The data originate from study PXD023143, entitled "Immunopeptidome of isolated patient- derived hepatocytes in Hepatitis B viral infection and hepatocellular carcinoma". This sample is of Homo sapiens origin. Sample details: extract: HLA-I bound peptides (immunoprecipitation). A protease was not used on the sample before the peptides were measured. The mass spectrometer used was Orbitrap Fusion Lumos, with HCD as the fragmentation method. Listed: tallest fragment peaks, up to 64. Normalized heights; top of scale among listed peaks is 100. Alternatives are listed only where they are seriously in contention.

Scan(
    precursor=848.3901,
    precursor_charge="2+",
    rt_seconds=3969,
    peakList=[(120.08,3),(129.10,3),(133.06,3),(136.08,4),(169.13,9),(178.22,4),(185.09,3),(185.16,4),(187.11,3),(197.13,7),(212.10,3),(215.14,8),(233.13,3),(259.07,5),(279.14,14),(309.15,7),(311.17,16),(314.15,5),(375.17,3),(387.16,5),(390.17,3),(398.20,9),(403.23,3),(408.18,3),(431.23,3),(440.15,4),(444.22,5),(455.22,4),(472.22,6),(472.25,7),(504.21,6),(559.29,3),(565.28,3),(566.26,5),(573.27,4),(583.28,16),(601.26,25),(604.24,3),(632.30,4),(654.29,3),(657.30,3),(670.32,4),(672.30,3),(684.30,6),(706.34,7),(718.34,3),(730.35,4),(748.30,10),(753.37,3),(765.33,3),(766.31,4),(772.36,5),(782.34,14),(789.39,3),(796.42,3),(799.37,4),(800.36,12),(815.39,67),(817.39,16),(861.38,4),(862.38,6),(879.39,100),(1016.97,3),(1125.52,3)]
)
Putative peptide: FSPVNSGQPPNYEM(+15.99)L
Est. probability: 99%
Other possibilities: none in contention
Modifications: oxidation on M14
Formula: C75H110N18O25S
Precursor mass error: +2.7 ppm
Share of listed intensity explained: 75%
Cleavages seen: 7 of 14
Annotation: y(2) 279.14 | y(3) 408.18 | y(6) 782.34 | y(7) 879.39 | b(4) 431.23 | b(6) 632.30 | b(8) 817.39 | b(11) 1125.52 | y(2)-CH4SO 215.14 | y(3)-H2O 390.17 | y(7)-CH4SO 815.39 | y(7)-H2O 861.38 | y(7)-NH3 862.38 | b(3)-H2O 314.15 | b(7)-NH3 672.30 | b(8)-H2O 799.37 | b(8)-NH3 800.36 | a(4) 403.23 | a(8) 789.39 | int(PPN) 309.15 | int(PVN) 311.17 | int(PNY) 375.17 | int(NSGQ) 387.16 | int(SPVN) 398.20 | int(YEM(+15.99)) 440.15 | int(PVNSG) 455.22 | int(PPNY) 472.22 | int(PNYE) 504.21 | int(PVNSGQ) 583.28 | int(PPNYE) 601.26 | int(PPNYEM(+15.99)) 748.30 | immonium F 120.08 | immonium Y 136.08